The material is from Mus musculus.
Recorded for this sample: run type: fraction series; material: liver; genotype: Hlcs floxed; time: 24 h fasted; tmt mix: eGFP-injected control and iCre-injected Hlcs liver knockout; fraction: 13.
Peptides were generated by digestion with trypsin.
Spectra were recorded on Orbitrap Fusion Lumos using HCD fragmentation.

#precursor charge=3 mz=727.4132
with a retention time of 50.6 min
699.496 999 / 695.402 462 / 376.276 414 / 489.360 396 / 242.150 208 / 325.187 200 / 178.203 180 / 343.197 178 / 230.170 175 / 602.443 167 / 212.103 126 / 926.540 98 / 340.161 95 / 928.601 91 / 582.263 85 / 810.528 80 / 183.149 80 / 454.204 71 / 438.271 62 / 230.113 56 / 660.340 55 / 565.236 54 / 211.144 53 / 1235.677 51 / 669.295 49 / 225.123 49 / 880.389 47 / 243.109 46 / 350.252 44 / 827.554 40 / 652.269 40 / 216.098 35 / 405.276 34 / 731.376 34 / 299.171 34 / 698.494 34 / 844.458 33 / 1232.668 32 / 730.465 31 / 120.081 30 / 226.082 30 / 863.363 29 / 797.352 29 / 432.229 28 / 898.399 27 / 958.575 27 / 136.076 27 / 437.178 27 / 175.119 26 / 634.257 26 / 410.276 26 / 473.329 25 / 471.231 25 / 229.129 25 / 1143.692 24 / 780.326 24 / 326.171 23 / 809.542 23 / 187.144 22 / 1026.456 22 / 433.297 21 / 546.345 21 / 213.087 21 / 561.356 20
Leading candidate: IQTLPNQNQSQTQPLLK[+229.1629]
Probability correct: 99%
Other possibilities: none
Formula: C92[13C]4H163N26[15N]O30 | Precursor error: +0.6 ppm | Protein: Cell division cycle and apoptosis regulator protein 1 (Ccar1, Q8CH18) | Protein positions: 202-218 | Organism: Mus musculus | Precursor neutral mass: 2179.218 Da
Peak assignments:
699.496 999 y4 / 695.402 462 ? / 376.276 414 y1 / 489.360 396 y2 / 242.150 208 b2 / 325.187 200 b3-18 / 178.203 180 ? / 343.197 178 b3 / 230.170 175 intact tag / 602.443 167 y3 / 212.103 126 internal PN / 926.540 98 ? / 340.161 95 internal PNQ / 928.601 91 y6 / 582.263 85 internal PNQNQ / 810.528 80 y5-17 / 183.149 80 internal LP-28 / 454.204 71 internal PNQN / 438.271 62 b4-18 / 230.113 56 internal QT / 660.340 55 ? / 565.236 54 ? / 211.144 53 internal LP / 1235.677 51 ? / 669.295 49 internal PNQNQS / 225.123 49 b2-17 / 880.389 47 ? / 243.109 46 internal NQ / 350.252 44 y4^2 / 827.554 40 y5 / 652.269 40 ? / 216.098 35 internal QS / 405.276 34 ? / 731.376 34 ? / 299.171 34 ? / 698.494 34 ? / 844.458 33 ? / 1232.668 32 ? / 730.465 31 ? / 120.081 30 ? / 226.082 30 ? / 863.363 29 ? / 797.352 29 ? / 432.229 28 ? / 898.399 27 ? / 958.575 27 ? / 136.076 27 ? / 437.178 27 ? / 175.119 26 ? / 634.257 26 ? / 410.276 26 ? / 473.329 25 ? / 471.231 25 ? / 229.129 25 ? / 1143.692 24 y8 / 780.326 24 ? / 326.171 23 b3-17 / 809.542 23 ? / 187.144 22 ? / 1026.456 22 ? / 433.297 21 ? / 546.345 21 ? / 213.087 21 ? / 561.356 20 ?